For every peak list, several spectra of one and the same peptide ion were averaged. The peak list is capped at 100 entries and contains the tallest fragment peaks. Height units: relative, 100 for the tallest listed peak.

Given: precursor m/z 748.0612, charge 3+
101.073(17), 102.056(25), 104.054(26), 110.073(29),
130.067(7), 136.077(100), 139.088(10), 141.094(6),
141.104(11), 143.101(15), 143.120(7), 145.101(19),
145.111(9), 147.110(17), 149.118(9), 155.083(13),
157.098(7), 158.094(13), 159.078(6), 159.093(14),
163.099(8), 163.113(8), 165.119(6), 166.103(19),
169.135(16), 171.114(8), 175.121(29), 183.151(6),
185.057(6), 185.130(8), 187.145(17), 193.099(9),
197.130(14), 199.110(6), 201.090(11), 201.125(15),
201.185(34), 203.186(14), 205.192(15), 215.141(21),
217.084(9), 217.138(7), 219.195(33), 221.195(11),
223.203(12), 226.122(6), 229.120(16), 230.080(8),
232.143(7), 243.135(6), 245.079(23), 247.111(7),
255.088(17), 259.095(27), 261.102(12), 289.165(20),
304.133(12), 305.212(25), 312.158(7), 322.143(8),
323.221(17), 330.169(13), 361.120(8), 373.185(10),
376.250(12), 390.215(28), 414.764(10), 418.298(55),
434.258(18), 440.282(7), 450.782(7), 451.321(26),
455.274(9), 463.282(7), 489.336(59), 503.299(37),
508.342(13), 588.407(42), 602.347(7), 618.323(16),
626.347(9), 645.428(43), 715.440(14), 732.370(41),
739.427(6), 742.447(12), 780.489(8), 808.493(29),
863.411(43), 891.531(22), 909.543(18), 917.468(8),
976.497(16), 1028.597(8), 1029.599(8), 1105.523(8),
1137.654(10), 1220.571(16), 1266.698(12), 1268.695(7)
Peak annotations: 102.06 E immonium, 104.05 M immonium, 136.08 Y immonium, 143.12 int(AV-CO), 157.10 int(VG), 158.09 y1-NH3, 159.08 int(TG), 171.11 int(AV), 175.12 y1, 187.15 int(TL-CO), 197.13 int(TL-H2O), 201.13 int(LD-CO), 215.14 int(TL), 217.08 int(DE-CO), 229.12 int(LD), 230.08 int(ND), 232.14 y2, 243.14 int(EL), 245.08 int(DE), 289.17 y3, 304.13 int(GYT-H2O), 305.21 intact tag, 312.16 int(TLD-H2O), 322.14 int(GYT), 330.17 int(TLD), 361.12 int(MND), 373.19 y4-NH3, 390.22 y4, 418.30 b1, 489.34 b2, 503.30 y5, 588.41 b3, 618.32 y6, 645.43 b4, 732.37 y7, 780.49 a5, 808.49 b5, 863.41 y8, 891.53 b6-H2O, 909.54 b6, 976.50 y9, 1137.65 b8, 1220.57 y11, 1266.70 b9
Rank 1: [iTRAQ8plex]-LAVGYTLDELMNDITGGR
Reliability: 99%
Modified residues: an iTRAQ 8-plex tag on the N-terminus
Formula: C90[13C]7H160N25[15N]O32S
Calculated monoisotopic mass: 2241.1618 Da
Protein's organism: Escherichia coli
Residues the ladder does not order: none

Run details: Origin (species): Escherichia coli. Fragmentation: HCD.